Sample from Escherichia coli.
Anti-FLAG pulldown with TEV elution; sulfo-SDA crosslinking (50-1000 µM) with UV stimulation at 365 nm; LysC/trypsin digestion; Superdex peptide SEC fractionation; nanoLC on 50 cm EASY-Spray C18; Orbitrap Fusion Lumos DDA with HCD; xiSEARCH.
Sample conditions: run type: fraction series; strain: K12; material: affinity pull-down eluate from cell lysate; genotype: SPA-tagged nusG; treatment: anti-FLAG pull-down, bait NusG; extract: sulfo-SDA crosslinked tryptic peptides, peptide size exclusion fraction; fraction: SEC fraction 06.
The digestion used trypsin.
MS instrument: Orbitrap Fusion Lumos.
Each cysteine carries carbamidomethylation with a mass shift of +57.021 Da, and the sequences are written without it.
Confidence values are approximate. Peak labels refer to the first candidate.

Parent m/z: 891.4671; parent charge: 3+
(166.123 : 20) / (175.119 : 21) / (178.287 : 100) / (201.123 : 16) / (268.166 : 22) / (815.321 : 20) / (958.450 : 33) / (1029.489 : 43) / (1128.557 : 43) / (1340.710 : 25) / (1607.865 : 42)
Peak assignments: y1 +R at 175.119, y9 at 958.450, y10 +A at 1029.489, y11 +V at 1128.557, y13 +LV at 1340.710, y16 +PVA at 1607.865, int PVA at 268.166
Candidates:
#1 EGLQFYEVVPVALVVAGTQMATGHR	90%
Modified residues: none; Mass error: +0.1 ppm; Bond coverage: 6 of 24; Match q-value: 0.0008; Taxon: Escherichia coli; Order not fixed by the main ion series: E1-V9, P10-A12, L13-V14, G17-H24